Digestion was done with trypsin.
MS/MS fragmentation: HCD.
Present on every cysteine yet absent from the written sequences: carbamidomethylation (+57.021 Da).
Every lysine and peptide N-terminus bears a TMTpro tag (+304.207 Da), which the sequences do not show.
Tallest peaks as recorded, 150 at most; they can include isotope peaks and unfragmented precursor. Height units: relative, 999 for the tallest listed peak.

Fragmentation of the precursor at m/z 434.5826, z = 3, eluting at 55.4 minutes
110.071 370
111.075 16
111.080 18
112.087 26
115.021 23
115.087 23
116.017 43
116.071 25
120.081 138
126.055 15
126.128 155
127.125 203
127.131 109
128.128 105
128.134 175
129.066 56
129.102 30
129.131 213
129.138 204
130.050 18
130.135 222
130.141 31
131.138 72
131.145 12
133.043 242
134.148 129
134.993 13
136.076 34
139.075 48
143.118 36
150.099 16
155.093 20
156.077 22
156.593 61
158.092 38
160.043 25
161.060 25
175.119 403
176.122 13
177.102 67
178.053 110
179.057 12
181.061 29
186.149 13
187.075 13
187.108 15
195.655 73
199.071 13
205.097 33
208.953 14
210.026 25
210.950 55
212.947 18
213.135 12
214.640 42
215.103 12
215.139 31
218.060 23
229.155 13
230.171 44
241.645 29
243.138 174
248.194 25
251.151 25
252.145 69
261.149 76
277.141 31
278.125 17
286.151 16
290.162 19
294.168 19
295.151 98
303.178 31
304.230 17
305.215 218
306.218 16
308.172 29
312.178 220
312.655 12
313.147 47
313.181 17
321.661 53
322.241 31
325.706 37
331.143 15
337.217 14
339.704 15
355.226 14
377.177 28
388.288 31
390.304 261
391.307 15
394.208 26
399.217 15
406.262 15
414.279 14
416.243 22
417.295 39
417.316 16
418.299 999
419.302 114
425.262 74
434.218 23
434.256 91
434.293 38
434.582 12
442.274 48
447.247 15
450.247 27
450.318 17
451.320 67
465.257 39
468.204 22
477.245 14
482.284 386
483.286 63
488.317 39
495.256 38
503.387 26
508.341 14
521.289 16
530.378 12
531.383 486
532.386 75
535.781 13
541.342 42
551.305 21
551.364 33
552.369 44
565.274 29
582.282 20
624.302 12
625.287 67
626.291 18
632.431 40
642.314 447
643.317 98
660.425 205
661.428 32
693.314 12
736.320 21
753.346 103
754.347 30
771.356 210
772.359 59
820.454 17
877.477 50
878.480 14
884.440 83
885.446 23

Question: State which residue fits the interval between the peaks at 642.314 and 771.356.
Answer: Measured gap 129.042 versus residue mass 129.043: a match to glutamate (E).

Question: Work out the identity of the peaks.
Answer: 110.07 [H immonium], 111.08 [H immonium M+1], 112.09 [R-NH3 immonium], 126.13 [reporter], 127.13 [reporter], 127.13 [reporter], 128.13 [reporter], 128.13 [reporter], 129.13 [reporter], 129.14 [reporter], 130.14 [reporter], 130.14 [reporter], 131.14 [reporter], 131.15 [reporter], 133.04 [C(cam) immonium], 134.15 [reporter], 156.59 [y2++], 158.09 [y1-NH3], 175.12 [y1], 176.12 [y1 M+1], 213.14 [y3++], 218.06 [CG internal], 241.65 [y4++], 251.15 [IH internal], 294.17 [y2-H2O], 295.15 [y2-NH3], 305.22 [whole tag], 306.22 [whole tag M+1], 308.17 [GIH internal], 312.18 [y2], 313.15 [y5-NH3++], 313.18 [y2 M+1], 321.66 [y5++], 331.14 [CGI internal], 377.18 [y6-H2O++], 390.30 [a1], 391.31 [a1 M+1], 418.30 [b1], 419.30 [b1 M+1], 425.26 [y3], 434.58 [prec+++], 465.26 [y4-NH3], 468.20 [CGIH internal], 482.28 [y4], 483.29 [y4 M+1], 503.39 [a2], 531.38 [b2], 532.39 [b2 M+1], 625.29 [y5-NH3], 626.29 [y5-NH3 M+1], 632.43 [a3], 642.31 [y5], 643.32 [y5 M+1], 660.43 [b3], 661.43 [b3 M+1], 753.35 [y6-H2O], 754.35 [y6-H2O M+1], 771.36 [y6], 772.36 [y6 M+1], 820.45 [b4], 877.48 [b5], 878.48 [b5 M+1], 884.44 [y7], 885.45 [y7 M+1]

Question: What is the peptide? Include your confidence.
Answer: ILECGIHR (99%)

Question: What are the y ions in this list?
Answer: y1, y2, y3, y4, y5, y6 and y7.